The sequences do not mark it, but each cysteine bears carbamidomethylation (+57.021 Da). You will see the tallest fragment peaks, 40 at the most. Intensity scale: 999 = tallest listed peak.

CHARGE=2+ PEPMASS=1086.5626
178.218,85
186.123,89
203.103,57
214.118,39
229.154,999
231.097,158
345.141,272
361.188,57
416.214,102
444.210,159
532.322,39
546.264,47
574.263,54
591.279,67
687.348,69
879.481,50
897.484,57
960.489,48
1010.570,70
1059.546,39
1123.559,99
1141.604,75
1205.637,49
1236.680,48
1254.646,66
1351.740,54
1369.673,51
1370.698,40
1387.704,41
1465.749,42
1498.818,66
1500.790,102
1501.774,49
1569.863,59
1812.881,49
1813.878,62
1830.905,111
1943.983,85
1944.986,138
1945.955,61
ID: TENVFVDEPLIHATTYIPL
Assignment confidence: 0.90
Mods: none
Molecular formula: C101H154N22O31
Monoisotopic mass: 2171.1150 Da
Mass error: -2.0 ppm
Share of listed intensity explained: 68%
Backbone bonds with an ion: 7 of 18
Cleavage: one end was not made by the enzyme
Order taken from the database: T1-E2, V6-A13, T14-Y16, P18-L19
Matched peaks:
ion	m/z
int NV-CO	186.12
a2	203.10
int NV	214.12
y2	229.15
b2	231.10
b3	345.14
int NVF	361.19
a4	416.21
b4	444.21
int PLIHA	532.32
b5	591.28
y8-H2O	897.48
y9-H2O	1010.57
b13	1465.75
b16-H2O	1812.88
b16-NH3	1813.88
b16	1830.91
b17	1943.98
b17 iso1	1944.99

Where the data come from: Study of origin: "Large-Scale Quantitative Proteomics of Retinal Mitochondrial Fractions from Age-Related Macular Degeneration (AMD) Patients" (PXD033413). Source organism: Homo sapiens. Sample conditions: material: retinal pigment epithelium, organelle-enriched fraction; clinical group: no AMD (Minnesota Grading System stage 1). The peptides result from digestion with trypsin. MS instrument: Orbitrap Fusion Lumos.